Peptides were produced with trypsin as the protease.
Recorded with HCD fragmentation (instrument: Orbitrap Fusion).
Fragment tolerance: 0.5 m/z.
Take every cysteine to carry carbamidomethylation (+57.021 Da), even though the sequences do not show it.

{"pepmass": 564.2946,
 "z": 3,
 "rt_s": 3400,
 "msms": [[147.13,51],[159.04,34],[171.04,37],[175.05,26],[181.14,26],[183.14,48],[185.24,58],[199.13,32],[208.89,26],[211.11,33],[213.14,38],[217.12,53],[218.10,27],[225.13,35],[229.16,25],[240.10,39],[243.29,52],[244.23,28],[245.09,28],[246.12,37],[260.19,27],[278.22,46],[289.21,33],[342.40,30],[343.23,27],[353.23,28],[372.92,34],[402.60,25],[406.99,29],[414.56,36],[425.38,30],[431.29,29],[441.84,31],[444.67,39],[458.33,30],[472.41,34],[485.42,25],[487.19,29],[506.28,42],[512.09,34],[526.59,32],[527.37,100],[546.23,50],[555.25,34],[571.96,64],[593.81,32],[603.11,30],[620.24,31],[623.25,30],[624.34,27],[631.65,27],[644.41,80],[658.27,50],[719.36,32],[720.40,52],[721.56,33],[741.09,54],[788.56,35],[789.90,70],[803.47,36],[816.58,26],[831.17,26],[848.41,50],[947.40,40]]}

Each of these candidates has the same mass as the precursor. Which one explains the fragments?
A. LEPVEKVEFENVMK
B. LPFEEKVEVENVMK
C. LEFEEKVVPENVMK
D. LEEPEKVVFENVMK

B. The b and y ion matches total 6 for A, 13 for B, 8 for C and 6 for D.

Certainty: almost certain
Ions assigned: 147.13: y1, 183.14: a2, 211.11: b2, 260.19: y2-H2O, 278.22: y2, 372.92: b6²⁺, 402.60: y10³⁺, 487.19: b4, 603.11: y10²⁺, 620.24: y5, 719.36: y6, 741.09: y12²⁺, 848.41: y7, 947.40: y8